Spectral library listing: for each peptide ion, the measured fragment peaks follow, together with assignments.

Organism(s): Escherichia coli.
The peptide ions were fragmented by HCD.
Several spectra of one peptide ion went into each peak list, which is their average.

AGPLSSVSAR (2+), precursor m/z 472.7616
70.066 999 Imm-P
72.081 110 Imm-V
84.045 46
84.081 61
86.097 551 Imm-L/I
101.071 53 a2+
110.072 69
124.481 44
124.492 66
124.502 72
124.510 56
124.521 79
127.087 64 internal GP-CO
129.102 93
136.076 264
141.102 49
155.081 117 internal GP
169.133 60
173.128 89 internal LS-CO
175.119 155 y1+
183.149 524 internal PL-CO
185.165 40
201.123 96 internal LS
211.144 223 internal PL
217.137 41
226.118 202 b3+
237.123 79
273.119 45
301.779 51
311.207 70
333.188 56 y3+
408.732 77 y8++
415.721 91
418.241 76
432.256 57 y4+
519.288 172 y5+
606.320 482 y6+
620.299 165
719.404 80 y7+
733.381 63
Posterior probability: 0.99